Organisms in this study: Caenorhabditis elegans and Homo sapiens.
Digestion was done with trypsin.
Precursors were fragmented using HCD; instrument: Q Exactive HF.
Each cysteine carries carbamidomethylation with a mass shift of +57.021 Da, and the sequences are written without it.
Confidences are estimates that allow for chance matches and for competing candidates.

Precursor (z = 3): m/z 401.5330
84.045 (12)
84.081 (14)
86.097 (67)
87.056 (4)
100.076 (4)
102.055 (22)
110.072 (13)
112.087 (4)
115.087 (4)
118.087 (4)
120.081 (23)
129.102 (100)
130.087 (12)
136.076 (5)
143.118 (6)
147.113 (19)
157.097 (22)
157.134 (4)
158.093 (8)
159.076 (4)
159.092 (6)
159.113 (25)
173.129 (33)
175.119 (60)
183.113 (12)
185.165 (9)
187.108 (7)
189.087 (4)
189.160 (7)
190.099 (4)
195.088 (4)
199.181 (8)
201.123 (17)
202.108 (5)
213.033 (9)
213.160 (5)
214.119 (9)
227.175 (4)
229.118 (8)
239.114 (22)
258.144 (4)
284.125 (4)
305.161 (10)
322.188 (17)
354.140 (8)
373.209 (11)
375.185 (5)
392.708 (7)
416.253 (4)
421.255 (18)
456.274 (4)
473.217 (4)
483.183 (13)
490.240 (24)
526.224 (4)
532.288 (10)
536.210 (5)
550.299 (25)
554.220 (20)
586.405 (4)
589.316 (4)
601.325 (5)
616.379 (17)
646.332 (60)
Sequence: THDEAVEVFR
Assignment confidence: high, 99%
PTMs: none
Calculated monoisotopic mass: 1201.5728 Da
Bond coverage: 8 of 9
Source protein: Mitochondrial scaffolding protein 1 (mics-1, Q22638)
Location: 111-120
Protein's organism: Caenorhabditis elegans
Measured neutral mass: 1201.577 Da
Residues whose order the peaks leave open: T1-H2
Explained peaks: 84.045 (imm. E-H2O); 102.055 (imm. E); 110.072 (imm. H); 112.087 (imm. R-NH3); 120.081 (imm. F); 158.093 (y1-NH3); 175.119 (y1); 239.114 (b2); 305.161 (y2-NH3); 322.188 (y2); 354.140 (b3); 421.255 (y3); 483.183 (b4); 526.224 (a5); 532.288 (y4-H2O); 536.210 (b5-H2O); 550.299 (y4); 554.220 (b5)